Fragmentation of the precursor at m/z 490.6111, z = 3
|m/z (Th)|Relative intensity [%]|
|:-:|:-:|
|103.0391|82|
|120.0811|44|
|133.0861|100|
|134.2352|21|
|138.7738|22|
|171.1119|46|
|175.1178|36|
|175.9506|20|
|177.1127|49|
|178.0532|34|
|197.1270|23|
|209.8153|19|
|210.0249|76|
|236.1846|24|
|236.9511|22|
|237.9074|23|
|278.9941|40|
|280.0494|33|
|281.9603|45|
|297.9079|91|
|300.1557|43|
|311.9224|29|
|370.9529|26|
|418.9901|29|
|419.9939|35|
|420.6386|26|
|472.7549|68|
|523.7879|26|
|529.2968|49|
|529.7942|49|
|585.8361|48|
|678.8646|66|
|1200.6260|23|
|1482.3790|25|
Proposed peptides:
1. LGELLGNLSNAGRR: fairly high, 90%
Modified residues: none; Chemical formula: C61H108N22O20; Precursor error: +0.3 ppm; Taxon: Chlamydomonas reinhardtii; Residues whose order the peaks leave open: G6-R13
Ions assigned: 472.7549: y9(2+), 678.8646: y13(2+), 529.7942: y10(2+) M+1, 529.2968: y10(2+), 585.8361: y11(2+), 171.1119: b2, 300.1557: b3, 175.1178: y1

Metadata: Taxonomy: Chlamydomonas reinhardtii. Proteolysis was carried out with trypsin. Recorded on Q Exactive.